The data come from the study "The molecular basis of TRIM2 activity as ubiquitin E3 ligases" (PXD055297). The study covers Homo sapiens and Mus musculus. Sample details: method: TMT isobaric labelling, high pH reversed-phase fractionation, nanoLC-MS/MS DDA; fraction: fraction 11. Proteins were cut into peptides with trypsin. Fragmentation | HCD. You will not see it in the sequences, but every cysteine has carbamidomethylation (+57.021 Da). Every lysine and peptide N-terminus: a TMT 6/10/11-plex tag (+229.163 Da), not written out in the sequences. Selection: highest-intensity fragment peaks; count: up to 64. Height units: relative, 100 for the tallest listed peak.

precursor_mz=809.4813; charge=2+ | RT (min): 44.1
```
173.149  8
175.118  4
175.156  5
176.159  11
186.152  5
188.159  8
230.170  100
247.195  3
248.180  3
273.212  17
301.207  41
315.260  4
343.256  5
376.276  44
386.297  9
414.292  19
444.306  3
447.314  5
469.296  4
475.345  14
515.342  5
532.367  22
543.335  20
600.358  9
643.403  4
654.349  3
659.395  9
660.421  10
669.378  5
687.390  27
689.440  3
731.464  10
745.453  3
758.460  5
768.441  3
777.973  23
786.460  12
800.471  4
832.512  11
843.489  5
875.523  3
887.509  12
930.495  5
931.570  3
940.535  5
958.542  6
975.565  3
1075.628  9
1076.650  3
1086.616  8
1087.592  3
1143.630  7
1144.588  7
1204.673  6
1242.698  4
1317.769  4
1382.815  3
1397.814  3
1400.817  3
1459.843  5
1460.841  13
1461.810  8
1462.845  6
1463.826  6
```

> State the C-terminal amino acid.
Lysine [K].

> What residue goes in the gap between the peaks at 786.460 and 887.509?
The distance between the peaks is 101.049, which fits the residue mass of threonine (T), 101.048.

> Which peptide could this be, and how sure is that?
AIEGSVTAQGVK (99%)

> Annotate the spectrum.
376.28 is y1 +K | 475.35 is y2 +V | 532.37 is y3 +G | 660.42 is y4 +Q | 731.46 is y5 +A | 832.51 is y6 +T | 931.57 is y7 +V | 1075.63 is y9 +GS | 1204.67 is y10 +E | 1317.77 is y11 +I | 659.40 is y11++ | 301.21 is b1 +A | 414.29 is b2 +I | 543.34 is b3 +E | 600.36 is b4 +G | 687.39 is b5 +S | 786.46 is b6 +V | 887.51 is b7 +T | 958.54 is b8 +A | 1086.62 is b9 +Q | 1143.63 is b10 +G | 1242.70 is b11 +V | 643.40 is y4-NH3 | 669.38 is b5-H2O | 768.44 is b6-H2O | 940.54 is b8-H2O | 273.21 is a1 | 386.30 is a2 | 515.34 is a3 | 758.46 is a6 | 800.47 is prec-H2O++ | 230.17 is cleaved tag